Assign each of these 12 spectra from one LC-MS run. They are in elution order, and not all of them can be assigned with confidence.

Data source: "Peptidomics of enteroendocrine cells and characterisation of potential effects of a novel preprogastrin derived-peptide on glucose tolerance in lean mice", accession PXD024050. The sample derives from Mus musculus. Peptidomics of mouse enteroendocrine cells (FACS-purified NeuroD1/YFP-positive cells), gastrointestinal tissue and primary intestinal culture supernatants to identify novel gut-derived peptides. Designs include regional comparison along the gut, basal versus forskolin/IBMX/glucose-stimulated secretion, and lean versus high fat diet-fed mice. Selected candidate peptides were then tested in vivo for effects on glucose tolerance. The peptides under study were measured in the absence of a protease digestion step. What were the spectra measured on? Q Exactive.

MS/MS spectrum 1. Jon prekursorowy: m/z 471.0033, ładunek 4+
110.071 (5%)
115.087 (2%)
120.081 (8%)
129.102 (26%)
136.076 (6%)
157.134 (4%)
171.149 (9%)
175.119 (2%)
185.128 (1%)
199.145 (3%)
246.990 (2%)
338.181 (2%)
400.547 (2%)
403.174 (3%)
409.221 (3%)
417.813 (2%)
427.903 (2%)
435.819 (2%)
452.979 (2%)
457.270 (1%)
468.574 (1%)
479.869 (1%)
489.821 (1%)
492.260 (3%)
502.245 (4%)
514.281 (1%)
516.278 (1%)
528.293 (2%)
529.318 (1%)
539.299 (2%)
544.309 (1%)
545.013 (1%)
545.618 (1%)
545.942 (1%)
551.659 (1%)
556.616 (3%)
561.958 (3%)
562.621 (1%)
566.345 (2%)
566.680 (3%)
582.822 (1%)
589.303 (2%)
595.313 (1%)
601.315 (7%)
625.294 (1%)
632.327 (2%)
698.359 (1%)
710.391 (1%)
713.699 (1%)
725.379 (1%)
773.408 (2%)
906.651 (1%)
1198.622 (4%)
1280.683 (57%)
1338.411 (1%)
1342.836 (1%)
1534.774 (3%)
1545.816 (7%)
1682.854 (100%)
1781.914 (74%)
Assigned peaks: [(120.081, "Imm-F"), (171.149, "a2"), (199.145, "b2"), (403.174, "internal MRD"), (502.245, "internal VMRD"), (528.293, "b9++"), (601.315, "b5"), (632.327, "y11-NH3++"), (698.359, "b6"), (1280.683, "y11"), (1534.774, "y13-NH3"), (1682.854, "y14"), (1781.914, "y15")]
Putative peptide: VVMRDPQTKRSRGFGF
Match probability: 90%
Mass error: +0.1 ppm
Explained intensity: 70%

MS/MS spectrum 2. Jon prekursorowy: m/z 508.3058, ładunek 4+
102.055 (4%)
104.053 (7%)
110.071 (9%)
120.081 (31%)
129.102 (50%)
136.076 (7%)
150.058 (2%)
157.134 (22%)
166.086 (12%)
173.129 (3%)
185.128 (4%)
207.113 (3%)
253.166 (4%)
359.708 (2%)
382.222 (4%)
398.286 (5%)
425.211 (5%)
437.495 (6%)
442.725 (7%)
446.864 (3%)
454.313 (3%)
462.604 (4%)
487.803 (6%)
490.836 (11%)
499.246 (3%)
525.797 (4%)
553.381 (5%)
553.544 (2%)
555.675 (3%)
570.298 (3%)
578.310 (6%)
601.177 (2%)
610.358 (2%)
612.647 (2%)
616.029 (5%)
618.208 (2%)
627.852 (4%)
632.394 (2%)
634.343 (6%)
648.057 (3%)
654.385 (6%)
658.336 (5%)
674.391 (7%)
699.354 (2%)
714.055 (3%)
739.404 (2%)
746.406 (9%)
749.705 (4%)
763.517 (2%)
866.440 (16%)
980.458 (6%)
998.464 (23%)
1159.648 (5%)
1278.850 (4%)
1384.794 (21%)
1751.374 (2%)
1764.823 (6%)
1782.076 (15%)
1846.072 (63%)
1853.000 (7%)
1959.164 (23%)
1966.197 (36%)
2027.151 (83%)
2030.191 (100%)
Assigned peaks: [(102.055, "Imm-E"), (104.053, "Imm-M"), (150.058, "y1"), (157.134, "a2"), (185.128, "b2"), (454.313, "b4"), (553.381, "b5"), (570.298, "y9++"), (616.029, "y15+++"), (634.343, "y10++"), (763.517, "b7"), (1782.076, "y15-CH4SO"), (1846.072, "y15"), (1959.164, "y16"), (2030.191, "parent")]
Putative peptide: ALIRVPLKKM[+15.9949]KSIRETM
Match probability: 85%
Alternative assignments: ALIRVPLKKMKSIRETM[+15.9949] (prob. 5%)
Mass error: +1.8 ppm
Explained intensity: 37%

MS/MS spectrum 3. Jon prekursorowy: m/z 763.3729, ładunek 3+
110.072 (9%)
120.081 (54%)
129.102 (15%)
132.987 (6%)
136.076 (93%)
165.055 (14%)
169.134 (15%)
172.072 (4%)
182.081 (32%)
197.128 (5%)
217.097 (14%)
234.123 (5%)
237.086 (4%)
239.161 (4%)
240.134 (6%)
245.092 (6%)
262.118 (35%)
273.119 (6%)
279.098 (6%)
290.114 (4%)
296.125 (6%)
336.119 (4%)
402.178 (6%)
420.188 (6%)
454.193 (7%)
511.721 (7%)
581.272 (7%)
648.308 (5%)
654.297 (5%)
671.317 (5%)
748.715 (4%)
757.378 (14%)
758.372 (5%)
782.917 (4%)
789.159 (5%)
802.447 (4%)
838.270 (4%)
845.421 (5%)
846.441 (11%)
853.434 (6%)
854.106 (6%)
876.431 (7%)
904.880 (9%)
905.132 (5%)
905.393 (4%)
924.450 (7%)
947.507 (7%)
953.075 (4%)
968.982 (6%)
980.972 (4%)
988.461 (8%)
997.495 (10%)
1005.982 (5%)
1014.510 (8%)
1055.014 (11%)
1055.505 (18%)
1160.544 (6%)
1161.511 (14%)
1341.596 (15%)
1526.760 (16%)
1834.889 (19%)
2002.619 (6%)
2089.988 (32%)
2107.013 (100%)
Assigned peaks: [(120.081, "Imm-F"), (136.076, "Imm-Y"), (172.072, "internal GN"), (182.081, "y1"), (234.123, "a2"), (245.092, "b2-NH3"), (262.118, "b2"), (273.119, "internal NSA"), (279.098, "y2-NH3"), (296.125, "y2"), (336.119, "y3-NH3"), (402.178, "b4-H2O"), (420.188, "b4"), (454.193, "y4"), (671.317, "y12++"), (757.378, "parent-H2O+++"), (758.372, "b7-NH3"), (845.421, "b16-NH3++"), (846.441, "b8"), (876.431, "y16-H2O++"), (947.507, "b9"), (988.461, "y8"), (1341.596, "y12"), (1834.889, "b17"), (2089.988, "b20-NH3"), (2107.013, "b20")]
Putative peptide: FNSAVQKATPGAQRYSQTGNY
Match probability: 90%
Mass error: -0.6 ppm
Explained intensity: 64%

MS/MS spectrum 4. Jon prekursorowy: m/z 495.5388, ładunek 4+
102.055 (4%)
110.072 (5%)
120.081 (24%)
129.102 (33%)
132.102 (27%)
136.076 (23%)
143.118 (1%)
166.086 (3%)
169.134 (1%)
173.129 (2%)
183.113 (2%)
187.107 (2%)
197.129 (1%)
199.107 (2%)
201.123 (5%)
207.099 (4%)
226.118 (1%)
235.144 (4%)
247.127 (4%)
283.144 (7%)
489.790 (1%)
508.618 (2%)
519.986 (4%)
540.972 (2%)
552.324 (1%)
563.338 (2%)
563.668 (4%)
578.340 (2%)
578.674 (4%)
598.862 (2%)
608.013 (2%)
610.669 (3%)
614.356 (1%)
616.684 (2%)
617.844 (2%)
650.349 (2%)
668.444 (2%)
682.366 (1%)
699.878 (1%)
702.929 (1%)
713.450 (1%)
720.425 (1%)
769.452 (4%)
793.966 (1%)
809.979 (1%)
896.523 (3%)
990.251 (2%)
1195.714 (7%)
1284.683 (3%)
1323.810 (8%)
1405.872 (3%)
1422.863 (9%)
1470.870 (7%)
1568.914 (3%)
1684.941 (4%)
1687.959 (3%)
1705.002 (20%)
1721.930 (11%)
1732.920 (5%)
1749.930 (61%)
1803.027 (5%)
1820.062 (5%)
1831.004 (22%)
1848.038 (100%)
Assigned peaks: [(120.081, "Imm-F"), (132.102, "y1"), (136.076, "Imm-Y"), (173.129, "internal VT-CO"), (183.113, "internal VT-H2O"), (201.123, "internal VT"), (247.127, "y2"), (489.790, "b9-NH3++"), (578.340, "b15+++"), (614.356, "b5"), (616.684, "b16+++"), (702.929, "b13-H2O++"), (896.523, "b8"), (1195.714, "b11"), (1323.810, "b12"), (1405.872, "b13-NH3"), (1422.863, "b13"), (1568.914, "b14-NH3"), (1831.004, "b16-NH3"), (1848.038, "b16")]
Putative peptide: NDKKKGPKVTVKVYFDL
Match probability: 90%
Mass error: +0.5 ppm
Explained intensity: 51%

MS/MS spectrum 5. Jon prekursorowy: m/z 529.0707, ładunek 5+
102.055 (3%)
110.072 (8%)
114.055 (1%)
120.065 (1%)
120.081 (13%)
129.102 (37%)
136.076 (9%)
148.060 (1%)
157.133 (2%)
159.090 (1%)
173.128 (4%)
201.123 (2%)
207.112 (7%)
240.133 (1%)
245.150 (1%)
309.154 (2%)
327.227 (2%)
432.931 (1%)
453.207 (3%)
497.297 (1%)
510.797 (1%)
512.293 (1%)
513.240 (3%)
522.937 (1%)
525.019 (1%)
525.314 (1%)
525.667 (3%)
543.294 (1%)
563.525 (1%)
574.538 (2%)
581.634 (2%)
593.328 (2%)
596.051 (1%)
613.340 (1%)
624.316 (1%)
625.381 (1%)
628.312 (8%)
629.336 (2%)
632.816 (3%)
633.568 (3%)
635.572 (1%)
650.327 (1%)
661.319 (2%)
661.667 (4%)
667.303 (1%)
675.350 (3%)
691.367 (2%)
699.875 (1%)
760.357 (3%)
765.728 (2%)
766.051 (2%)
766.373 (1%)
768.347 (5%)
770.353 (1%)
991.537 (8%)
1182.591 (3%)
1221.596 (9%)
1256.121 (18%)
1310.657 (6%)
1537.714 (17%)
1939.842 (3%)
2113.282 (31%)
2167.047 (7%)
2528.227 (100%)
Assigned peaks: [(102.055, "Imm-E"), (110.072, "Imm-H"), (120.081, "Imm-F"), (159.090, "Imm-W"), (173.128, "a2"), (201.123, "b2"), (453.207, "y7++"), (513.240, "y12+++"), (525.667, "parent-NH3^5"), (667.303, "y5"), (760.357, "y12-H2O++"), (768.347, "y6"), (1256.121, "y20-NH3++"), (1537.714, "y12"), (2528.227, "y20")]
Putative peptide: ISFKGKWEKPFEMKHTTERDF
Match probability: 90%
Mass error: +0.5 ppm
Explained intensity: 49%

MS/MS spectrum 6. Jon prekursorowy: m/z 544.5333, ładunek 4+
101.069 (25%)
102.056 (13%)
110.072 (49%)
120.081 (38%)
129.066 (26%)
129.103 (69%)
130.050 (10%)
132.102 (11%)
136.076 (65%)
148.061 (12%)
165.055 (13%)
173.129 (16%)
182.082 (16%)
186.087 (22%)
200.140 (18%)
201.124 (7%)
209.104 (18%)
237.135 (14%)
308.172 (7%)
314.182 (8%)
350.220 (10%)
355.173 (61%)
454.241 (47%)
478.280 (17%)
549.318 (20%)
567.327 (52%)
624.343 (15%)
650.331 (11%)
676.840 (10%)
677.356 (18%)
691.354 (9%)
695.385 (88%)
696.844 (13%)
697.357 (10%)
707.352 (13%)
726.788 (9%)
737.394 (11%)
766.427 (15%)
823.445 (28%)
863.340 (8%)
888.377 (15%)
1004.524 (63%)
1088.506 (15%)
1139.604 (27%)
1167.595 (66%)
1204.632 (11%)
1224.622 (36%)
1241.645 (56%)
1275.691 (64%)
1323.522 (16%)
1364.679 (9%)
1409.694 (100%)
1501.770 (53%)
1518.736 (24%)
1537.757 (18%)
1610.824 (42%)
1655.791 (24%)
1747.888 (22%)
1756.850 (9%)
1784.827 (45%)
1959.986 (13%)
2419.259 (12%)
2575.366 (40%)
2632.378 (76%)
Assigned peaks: [(110.072, "Imm-H"), (120.081, "Imm-F"), (129.066, "y1-H2O"), (130.050, "y1-NH3"), (136.076, "Imm-Y"), (186.087, "internal GQ"), (200.140, "b2"), (209.104, "internal HA"), (237.135, "internal VH"), (308.172, "internal VHA"), (314.182, "b3"), (350.220, "internal LVH"), (355.173, "y3"), (454.241, "y4"), (567.327, "y5"), (650.331, "internal PKGFGY"), (676.840, "b13++"), (695.385, "y7"), (696.844, "b14-NH3++"), (766.427, "y8"), (823.445, "y9"), (1004.524, "b10"), (1139.604, "a11"), (1167.595, "b11"), (1224.622, "b12"), (1409.694, "b14"), (1537.757, "b16")]
Putative peptide: AKNFGPKGFGYGQGAGALVHAQ
Match probability: 99%
Mass error: +0.9 ppm
Explained intensity: 52%

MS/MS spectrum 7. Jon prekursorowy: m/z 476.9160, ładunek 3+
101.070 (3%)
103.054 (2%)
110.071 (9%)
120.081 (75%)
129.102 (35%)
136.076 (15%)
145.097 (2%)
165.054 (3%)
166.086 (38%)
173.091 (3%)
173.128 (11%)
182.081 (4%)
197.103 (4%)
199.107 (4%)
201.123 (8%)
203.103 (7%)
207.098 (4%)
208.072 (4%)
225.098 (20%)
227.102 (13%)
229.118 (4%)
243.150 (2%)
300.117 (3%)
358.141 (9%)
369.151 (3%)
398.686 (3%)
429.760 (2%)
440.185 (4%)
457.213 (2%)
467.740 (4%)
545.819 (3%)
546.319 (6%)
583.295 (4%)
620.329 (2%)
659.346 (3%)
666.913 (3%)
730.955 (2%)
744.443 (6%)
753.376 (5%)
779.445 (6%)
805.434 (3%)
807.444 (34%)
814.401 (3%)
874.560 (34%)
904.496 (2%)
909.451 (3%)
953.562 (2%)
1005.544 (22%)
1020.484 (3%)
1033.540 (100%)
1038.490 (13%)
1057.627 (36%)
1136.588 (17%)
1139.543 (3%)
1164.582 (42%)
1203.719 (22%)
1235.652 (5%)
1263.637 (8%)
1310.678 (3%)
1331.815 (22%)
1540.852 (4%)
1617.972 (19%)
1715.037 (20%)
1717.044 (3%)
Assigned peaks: [(110.071, "Imm-H"), (120.081, "Imm-F"), (166.086, "y1"), (199.107, "internal PE-CO"), (201.123, "a2"), (227.102, "internal PE"), (229.118, "b2"), (358.141, "internal PEM"), (457.213, "internal PEMV"), (779.445, "a7"), (807.444, "b7"), (904.496, "b8"), (1005.544, "a9"), (1033.540, "b9"), (1136.588, "a10"), (1164.582, "b10"), (1235.652, "a11"), (1263.637, "b11")]
Putative peptide: VEALRTHPEMVF
Match probability: 98%
Mass error: +2.1 ppm
Explained intensity: 52%

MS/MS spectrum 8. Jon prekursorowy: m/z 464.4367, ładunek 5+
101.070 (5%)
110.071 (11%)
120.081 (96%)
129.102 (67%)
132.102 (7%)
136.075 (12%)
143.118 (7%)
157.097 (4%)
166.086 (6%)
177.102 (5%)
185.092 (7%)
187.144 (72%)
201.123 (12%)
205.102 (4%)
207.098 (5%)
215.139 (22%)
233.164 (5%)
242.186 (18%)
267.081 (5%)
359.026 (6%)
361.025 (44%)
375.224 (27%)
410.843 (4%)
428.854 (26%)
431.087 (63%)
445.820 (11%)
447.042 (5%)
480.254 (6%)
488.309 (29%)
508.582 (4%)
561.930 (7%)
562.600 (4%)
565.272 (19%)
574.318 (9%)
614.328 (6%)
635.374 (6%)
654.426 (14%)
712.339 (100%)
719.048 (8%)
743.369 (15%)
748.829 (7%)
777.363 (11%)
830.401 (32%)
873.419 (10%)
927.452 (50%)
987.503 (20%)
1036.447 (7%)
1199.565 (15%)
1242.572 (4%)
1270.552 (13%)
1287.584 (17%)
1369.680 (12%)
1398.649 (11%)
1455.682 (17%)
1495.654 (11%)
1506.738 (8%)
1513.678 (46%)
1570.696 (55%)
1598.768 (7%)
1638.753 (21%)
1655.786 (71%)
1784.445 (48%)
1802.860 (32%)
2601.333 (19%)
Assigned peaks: [(101.070, "Imm-Q"), (120.081, "Imm-F"), (136.075, "Imm-Y"), (375.224, "y3"), (488.309, "y4"), (561.930, "b13+++"), (635.374, "y5"), (748.829, "b11-NH3++"), (1036.447, "b7"), (1270.552, "b9"), (1398.649, "b10"), (1495.654, "b11-H2O"), (1513.678, "b11")]
Putative peptide: C[+57.0215]RQC[+57.0215]FRQYAKDIGFIKLD
Match probability: 90%
Mass error: +0.5 ppm
Explained intensity: 21%

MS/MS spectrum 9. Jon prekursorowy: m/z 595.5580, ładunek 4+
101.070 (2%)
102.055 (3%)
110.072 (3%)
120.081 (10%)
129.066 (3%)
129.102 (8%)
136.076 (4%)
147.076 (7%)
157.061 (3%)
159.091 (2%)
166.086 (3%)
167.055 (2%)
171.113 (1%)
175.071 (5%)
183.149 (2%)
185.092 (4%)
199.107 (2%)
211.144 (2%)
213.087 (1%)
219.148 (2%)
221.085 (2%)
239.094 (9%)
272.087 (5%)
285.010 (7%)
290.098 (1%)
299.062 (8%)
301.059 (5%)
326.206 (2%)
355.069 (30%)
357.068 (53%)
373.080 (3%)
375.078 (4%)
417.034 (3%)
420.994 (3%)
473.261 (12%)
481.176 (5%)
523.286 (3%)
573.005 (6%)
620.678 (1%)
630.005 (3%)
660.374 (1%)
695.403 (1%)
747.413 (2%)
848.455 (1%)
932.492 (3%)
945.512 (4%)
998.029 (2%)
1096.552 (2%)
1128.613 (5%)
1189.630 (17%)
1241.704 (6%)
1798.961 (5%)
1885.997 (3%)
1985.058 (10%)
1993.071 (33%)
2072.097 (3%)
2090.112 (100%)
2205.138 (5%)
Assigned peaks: [(101.070, "Imm-Q"), (102.055, "Imm-E"), (120.081, "Imm-F"), (129.066, "internal GA"), (147.076, "a2"), (157.061, "b2-H2O"), (159.091, "Imm-W"), (175.071, "b2"), (185.092, "internal DP-CO"), (213.087, "internal DP"), (272.087, "b3-H2O"), (290.098, "b3"), (523.286, "y18++++"), (695.403, "y6"), (1993.071, "y17"), (2072.097, "y18-H2O"), (2090.112, "y18"), (2205.138, "y19")]
Putative peptide: SSDPPFEVRGANQWIKFKSVS
Match probability: 60%

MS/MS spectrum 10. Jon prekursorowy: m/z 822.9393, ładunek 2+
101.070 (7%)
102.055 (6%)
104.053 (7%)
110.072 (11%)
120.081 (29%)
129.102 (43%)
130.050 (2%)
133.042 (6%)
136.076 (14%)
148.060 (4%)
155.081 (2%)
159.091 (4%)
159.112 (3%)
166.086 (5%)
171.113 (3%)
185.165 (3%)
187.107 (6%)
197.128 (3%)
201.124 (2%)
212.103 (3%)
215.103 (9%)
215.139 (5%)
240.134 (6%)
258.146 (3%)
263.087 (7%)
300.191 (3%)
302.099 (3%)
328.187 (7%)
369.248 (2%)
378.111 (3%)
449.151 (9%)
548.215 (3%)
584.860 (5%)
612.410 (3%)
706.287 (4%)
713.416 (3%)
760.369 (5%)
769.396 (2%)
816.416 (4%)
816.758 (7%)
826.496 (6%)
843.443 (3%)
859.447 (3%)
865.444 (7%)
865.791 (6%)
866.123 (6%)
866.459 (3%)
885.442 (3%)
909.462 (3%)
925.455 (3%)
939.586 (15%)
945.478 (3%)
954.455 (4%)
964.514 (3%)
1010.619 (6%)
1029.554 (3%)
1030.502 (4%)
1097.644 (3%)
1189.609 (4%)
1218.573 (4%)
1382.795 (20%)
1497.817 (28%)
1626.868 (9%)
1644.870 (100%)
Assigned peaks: [(102.055, "Imm-E"), (130.050, "y1-H2O"), (148.060, "y1"), (187.107, "a2"), (215.103, "b2"), (240.134, "internal ASV-H2O"), (258.146, "internal ASV"), (263.087, "y2"), (300.191, "a3"), (302.099, "internal ADD"), (328.187, "b3"), (378.111, "y3"), (449.151, "y4"), (548.215, "y5"), (706.287, "y7"), (713.416, "b6"), (826.496, "b7"), (939.586, "b8"), (1010.619, "b9"), (1097.644, "b10"), (1189.609, "y11"), (1382.795, "b13"), (1497.817, "b14"), (1644.870, "parent")]
Putative peptide: [+42.0106]-ATLKEKLIASVADDE
Match probability: 99%
Mass error: +1.4 ppm
Explained intensity: 52%

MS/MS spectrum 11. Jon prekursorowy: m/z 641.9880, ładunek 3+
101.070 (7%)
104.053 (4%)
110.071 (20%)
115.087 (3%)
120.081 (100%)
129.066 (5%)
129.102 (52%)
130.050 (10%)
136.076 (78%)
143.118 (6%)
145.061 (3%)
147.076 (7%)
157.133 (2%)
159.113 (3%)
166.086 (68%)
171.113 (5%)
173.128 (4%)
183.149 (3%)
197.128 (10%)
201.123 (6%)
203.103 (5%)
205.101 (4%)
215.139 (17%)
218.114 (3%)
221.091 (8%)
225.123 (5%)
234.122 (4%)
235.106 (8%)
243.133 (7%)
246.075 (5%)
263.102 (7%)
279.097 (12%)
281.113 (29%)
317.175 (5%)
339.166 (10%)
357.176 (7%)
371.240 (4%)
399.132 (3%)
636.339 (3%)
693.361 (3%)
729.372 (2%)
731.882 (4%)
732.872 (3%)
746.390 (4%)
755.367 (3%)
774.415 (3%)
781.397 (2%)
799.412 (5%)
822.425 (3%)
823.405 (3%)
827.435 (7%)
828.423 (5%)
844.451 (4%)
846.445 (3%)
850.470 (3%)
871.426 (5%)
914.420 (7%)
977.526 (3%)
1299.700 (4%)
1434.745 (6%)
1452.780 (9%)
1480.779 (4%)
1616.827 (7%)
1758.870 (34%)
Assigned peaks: [(120.081, "Imm-F"), (136.076, "Imm-Y"), (145.061, "internal SG"), (166.086, "y1"), (173.128, "internal LS-CO"), (201.123, "internal LS"), (215.139, "a2"), (221.091, "internal GY"), (225.123, "b2-H2O"), (243.133, "b2"), (263.102, "y2-H2O"), (279.097, "internal YD"), (281.113, "y2"), (339.166, "b3-H2O"), (357.176, "b3"), (731.882, "b13-H2O++"), (746.390, "b6"), (822.425, "b14++"), (827.435, "b7-H2O"), (828.423, "b7-NH3"), (871.426, "b15-NH3++"), (1299.700, "b12-H2O"), (1452.780, "a13"), (1480.779, "b13"), (1758.870, "b15")]
Putative peptide: ELNFKNVKLSSGYYDF
Match probability: 90%
Mass error: +0.4 ppm
Explained intensity: 65%

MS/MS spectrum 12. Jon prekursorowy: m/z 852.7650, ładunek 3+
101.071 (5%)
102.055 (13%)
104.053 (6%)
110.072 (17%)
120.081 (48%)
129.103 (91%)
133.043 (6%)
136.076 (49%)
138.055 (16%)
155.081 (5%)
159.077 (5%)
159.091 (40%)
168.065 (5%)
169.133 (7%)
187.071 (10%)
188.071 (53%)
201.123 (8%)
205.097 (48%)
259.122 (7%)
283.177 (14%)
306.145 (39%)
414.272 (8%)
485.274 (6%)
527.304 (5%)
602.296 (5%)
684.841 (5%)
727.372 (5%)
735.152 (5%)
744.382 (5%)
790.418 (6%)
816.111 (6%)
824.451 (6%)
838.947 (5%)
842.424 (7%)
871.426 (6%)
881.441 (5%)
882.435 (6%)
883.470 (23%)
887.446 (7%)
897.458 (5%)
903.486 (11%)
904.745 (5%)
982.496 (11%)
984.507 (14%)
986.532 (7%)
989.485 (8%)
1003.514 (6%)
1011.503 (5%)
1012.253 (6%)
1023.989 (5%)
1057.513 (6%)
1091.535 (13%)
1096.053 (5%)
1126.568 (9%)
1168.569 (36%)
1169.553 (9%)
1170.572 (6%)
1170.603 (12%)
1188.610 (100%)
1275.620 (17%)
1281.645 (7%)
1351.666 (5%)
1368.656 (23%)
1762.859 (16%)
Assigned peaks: [(102.055, "Imm-E"), (104.053, "Imm-M"), (120.081, "Imm-F"), (136.076, "Imm-Y"), (155.081, "internal PG"), (159.077, "internal TG"), (159.091, "Imm-W"), (187.071, "internal GE"), (201.123, "internal VT"), (205.097, "y1"), (306.145, "y2"), (684.841, "b13++"), (790.418, "y7"), (881.441, "b8"), (903.486, "y8"), (982.496, "b9"), (1023.989, "y20-H2O++"), (1091.535, "y10"), (1168.569, "b11"), (1170.603, "y11-H2O"), (1188.610, "y11"), (1275.620, "y12"), (1281.645, "b12"), (1351.666, "b13-NH3"), (1368.656, "b13")]
Putative peptide: YKVTNGAFTGEISPGMIKDLGATW
Match probability: 90%
Mass error: +0.1 ppm
Explained intensity: 55%